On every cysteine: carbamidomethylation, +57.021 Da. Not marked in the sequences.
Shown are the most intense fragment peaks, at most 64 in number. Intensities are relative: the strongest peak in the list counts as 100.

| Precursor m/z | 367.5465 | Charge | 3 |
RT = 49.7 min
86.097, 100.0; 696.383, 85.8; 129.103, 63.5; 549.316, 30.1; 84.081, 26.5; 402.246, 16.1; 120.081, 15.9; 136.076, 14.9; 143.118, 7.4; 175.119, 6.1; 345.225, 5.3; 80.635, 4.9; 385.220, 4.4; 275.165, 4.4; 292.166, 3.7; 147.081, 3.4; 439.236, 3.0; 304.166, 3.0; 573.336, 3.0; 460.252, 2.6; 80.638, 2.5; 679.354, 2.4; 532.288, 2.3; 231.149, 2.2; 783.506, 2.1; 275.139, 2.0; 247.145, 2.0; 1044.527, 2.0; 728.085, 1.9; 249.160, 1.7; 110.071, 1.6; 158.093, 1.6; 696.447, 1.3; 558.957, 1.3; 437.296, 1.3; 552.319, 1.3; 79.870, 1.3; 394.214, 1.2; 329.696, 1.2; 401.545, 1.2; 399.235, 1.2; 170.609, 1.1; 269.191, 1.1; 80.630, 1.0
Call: IYKFFGGLR, 0.99
Theoretical neutral mass: 1099.6179 Da
Precursor mass error: -0.2 ppm
Intensity explained: 73%
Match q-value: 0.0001
Protein: Transmembrane 9 superfamily member (A0A3Q0KRR9)
Residues: 409-417
Measured neutral mass: 1099.618 Da
Explained peaks: {"84.08": "imm. K-NH3", "86.10": "imm. L/I", "120.08": "imm. F", "136.08": "imm. Y", "158.09": "y1-NH3", "175.12": "y1", "249.16": "a2", "275.17": "y5^2", "292.17": "int YK", "345.23": "y3", "385.22": "y4-NH3", "402.25": "y4", "439.24": "int YKF", "532.29": "y5-NH3", "549.32": "y5", "552.32": "b4", "679.35": "y6-NH3", "696.38": "y6"}

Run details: Sample from Schistosoma mansoni. Recorded for this sample: material: esophageal fragment; time: adult, 45 days after mouse infection. Cleavage enzyme: trypsin.